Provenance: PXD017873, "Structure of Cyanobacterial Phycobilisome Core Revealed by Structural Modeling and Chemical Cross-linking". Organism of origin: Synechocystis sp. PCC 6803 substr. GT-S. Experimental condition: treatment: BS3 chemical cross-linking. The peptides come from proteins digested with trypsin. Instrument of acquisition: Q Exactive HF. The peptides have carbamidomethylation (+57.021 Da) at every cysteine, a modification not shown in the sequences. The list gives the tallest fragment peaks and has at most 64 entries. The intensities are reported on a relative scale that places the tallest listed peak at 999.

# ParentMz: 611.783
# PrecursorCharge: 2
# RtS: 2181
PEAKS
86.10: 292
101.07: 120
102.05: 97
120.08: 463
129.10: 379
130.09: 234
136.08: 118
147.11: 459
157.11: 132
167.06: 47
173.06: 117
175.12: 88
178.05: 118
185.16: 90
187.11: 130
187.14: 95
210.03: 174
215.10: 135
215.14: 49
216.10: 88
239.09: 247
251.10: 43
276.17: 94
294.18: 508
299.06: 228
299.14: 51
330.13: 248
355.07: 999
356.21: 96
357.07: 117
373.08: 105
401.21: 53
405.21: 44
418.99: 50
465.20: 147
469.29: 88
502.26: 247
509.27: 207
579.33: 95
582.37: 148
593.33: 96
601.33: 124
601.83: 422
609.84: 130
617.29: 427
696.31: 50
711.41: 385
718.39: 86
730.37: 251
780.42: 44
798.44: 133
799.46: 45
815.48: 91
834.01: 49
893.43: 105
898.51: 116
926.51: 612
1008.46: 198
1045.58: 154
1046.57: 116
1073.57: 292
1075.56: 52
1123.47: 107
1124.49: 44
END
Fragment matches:
86.10	Imm-L/I
102.05	Imm-E
136.08	Imm-Y
157.11	y(1)-H2O+
175.12	y(1)+
187.11	a(2)+
215.10	b(2)+
330.13	b(3)+
401.21	y(3)+
502.26	y(4)+
617.29	y(5)+
730.37	y(6)+
893.43	y(7)+
1008.46	y(8)+
1123.47	y(9)+
Candidate peptides:
1. VDDYIDTPER 99%
Modifications: none
Share of listed intensity explained: 23%
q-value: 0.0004
Source protein: Elongation factor Tu (tuf, P74227)
Protein positions: 196-205
Taxon: Synechocystis sp.